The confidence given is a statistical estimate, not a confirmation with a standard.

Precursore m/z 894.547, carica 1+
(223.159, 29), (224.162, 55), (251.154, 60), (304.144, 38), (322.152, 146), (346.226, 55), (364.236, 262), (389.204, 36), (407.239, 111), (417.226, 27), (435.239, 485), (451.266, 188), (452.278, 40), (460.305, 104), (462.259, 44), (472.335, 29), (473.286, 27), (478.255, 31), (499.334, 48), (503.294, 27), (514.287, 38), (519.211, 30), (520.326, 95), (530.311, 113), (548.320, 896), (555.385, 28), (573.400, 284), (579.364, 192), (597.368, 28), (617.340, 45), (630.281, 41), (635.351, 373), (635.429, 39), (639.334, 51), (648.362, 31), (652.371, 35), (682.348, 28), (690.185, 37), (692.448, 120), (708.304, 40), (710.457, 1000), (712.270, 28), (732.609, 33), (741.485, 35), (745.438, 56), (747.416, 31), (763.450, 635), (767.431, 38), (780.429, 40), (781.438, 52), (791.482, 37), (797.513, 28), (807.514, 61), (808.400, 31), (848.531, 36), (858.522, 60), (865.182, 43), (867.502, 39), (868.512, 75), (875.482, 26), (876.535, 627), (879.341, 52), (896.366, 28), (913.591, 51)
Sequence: SPHLISKL (high)
Chemical formula: C41H71N11O11 | Monoisotopic mass: 893.5335 Da | Cleavages seen: 7 of 7 | Protein: Putative pre-mRNA-splicing factor ATP-dependent RNA helicase DHX32 (DHX32, Q7L7V1) | Species: Homo sapiens | Measured neutral mass: 893.540 Da
Interpreted peaks: 223.159 is int. HL-CO | 251.154 is int. HL | 322.152 is b3 | 364.236 is int. HLI | 407.239 is a4 | 417.226 is b4-H2O | 435.239 is b4 | 451.266 is int. HLIS | 520.326 is a5 | 530.311 is b5-H2O | 548.320 is b5 | 555.385 is y5-H2O | 573.400 is y5 | 617.340 is b6-H2O | 635.351 is b6 | 692.448 is y6-H2O | 710.457 is y6 | 745.438 is b7-H2O | 763.450 is b7 | 807.514 is y7 | 876.535 is parent-H2O

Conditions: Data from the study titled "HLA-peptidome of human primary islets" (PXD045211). Sample from Homo sapiens. Recorded for this sample: material: pancreatic islets; clinical group: non-diabetic donor; treatment: none (untreated); extract: HLA class I-bound peptides (W6/32 immunoprecipitation). These are peptides measured without any protease digest. Instrument of acquisition: timsTOF SCP.